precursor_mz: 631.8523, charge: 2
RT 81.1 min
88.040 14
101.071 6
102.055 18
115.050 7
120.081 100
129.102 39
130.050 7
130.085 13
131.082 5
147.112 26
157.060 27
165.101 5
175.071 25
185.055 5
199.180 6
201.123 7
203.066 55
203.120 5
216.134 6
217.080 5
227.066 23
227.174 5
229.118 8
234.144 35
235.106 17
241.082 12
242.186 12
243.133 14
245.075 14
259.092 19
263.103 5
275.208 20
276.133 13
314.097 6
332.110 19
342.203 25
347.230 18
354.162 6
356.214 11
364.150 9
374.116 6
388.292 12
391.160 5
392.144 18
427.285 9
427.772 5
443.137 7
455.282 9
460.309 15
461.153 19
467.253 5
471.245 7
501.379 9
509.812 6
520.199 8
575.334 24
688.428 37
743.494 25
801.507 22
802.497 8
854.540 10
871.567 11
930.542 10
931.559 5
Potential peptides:
  [+42.0106]-SDFQLEILKK: 99%
Mods: acetylation on the N-terminus | Calculated monoisotopic mass: 1261.6918 Da | Error: -1.4 ppm | Share of listed intensity explained: 43% | Bonds covered: 8 of 9 | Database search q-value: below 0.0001 | Organism: Saccharomyces cerevisiae
Peak assignments: immonium D 88.040 | immonium Q 101.071 | a1 102.055 | immonium F 120.081 | y1-18 129.102 | b1 130.050 | y1-17 130.085 | y1 147.112 | a2 217.080 | b2-18 227.066 | b2 245.075 | y2 275.208 | a3 364.150 | y3 388.292 | DFQ internal 391.160 | b3 392.144 | y7-18(2+) 427.285 | y7-17(2+) 427.772 | y4 501.379 | y8(2+) 509.812 | b4 520.199 | y6 743.494 | y7-17 854.540 | y7 871.567

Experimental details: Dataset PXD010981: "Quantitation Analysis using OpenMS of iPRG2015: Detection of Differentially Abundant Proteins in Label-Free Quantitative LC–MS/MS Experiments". This sample is of Saccharomyces cerevisiae origin. Proteins were subjected to digestion with trypsin. MS/MS on Q Exactive, fragmentation by HCD.